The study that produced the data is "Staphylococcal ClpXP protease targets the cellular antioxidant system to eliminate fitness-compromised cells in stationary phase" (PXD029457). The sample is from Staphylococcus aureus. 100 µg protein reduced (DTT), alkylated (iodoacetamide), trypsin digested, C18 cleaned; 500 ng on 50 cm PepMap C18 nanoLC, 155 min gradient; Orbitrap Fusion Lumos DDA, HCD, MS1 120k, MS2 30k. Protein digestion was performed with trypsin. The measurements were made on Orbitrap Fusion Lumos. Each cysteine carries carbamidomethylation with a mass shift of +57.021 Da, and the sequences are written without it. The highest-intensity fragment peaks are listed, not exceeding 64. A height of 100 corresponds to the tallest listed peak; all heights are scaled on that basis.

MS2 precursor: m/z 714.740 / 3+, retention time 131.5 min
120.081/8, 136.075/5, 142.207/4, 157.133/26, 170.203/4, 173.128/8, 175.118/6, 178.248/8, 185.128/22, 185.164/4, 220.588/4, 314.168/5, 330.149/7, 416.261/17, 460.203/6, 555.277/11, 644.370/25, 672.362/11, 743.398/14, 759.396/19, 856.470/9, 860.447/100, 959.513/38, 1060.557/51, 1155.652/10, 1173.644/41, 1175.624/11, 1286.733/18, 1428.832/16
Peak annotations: {"175.118": "y1+ +R", "416.261": "y3+ +IQ", "644.370": "y5+ +LD", "759.396": "y6+ +D", "860.447": "y7+ +T", "959.513": "y8+ +V", "1060.557": "y9+ +T", "1173.644": "y10+ +L", "1286.733": "y11+ +I", "185.128": "b2+ +AI", "743.398": "b8+", "856.470": "b9+ +I", "157.133": "a2+", "314.168": "internal-AEI"}
Proposed peptides:
1) AIVSATAEIILTVTDLDIQR | high, 99%
Mods: none
Elemental formula: C94H164N24O32
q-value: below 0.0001
Measured neutral mass: 2141.198 Da
Residues the ladder does not order: A1-I2, V3-E8, L16-D17, I18-Q19